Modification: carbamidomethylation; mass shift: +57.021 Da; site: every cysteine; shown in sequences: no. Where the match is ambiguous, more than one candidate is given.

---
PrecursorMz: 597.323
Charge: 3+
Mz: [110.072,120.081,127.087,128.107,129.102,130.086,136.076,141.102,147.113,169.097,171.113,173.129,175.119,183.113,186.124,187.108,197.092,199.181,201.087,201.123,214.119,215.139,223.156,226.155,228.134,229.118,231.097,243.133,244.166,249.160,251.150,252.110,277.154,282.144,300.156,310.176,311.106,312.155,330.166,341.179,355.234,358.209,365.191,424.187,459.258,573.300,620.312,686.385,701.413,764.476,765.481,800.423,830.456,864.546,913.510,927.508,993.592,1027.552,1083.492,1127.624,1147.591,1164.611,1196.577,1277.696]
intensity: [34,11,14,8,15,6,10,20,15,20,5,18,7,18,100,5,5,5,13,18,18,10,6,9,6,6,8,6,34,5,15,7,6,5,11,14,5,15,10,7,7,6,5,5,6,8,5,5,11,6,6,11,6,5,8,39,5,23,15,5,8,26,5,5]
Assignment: NVEAVLHNLNINTNPK (almost certain)
Mods: none | Elemental formula: C77H128N24O25 | Share of listed intensity explained: 57% | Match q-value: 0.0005
Peaks accounted for: 110.072 is imm H, 129.102 is y1-H2O, 130.086 is y1-NH3, 147.113 is y1, 171.113 is AV internal, 186.124 is a2, 197.092 is b2-NH3, 201.087 is EA internal, 201.123 is VE-CO internal, 214.119 is b2, 223.156 is LH-CO internal, 226.155 is y2-H2O, 228.134 is NL internal, 229.118 is VE internal, 244.166 is y2, 251.150 is LH internal, 252.110 is HN internal, 282.144 is VEA-H2O internal, 300.156 is VEA internal, 341.179 is y3-NH3, 358.209 is y3, 365.191 is LHN internal, 459.258 is y4, 573.300 is y5, 686.385 is y6, 800.423 is y7, 913.510 is y8, 1027.552 is y9, 1147.591 is y10-NH3, 1164.611 is y10, 1277.696 is y11

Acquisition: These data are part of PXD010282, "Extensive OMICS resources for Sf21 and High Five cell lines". Species in the dataset: Spodoptera frugiperda and Trichoplusia ni. Sample conditions: strain: Sf21; material: cells; extract: tryptic peptides, high pH reversed-phase prefractionated; method: MaxQuant Andromeda peak list, HCD FTMS. The digestion used trypsin. Charge deconvolution was applied to those fragments whose charge was readable.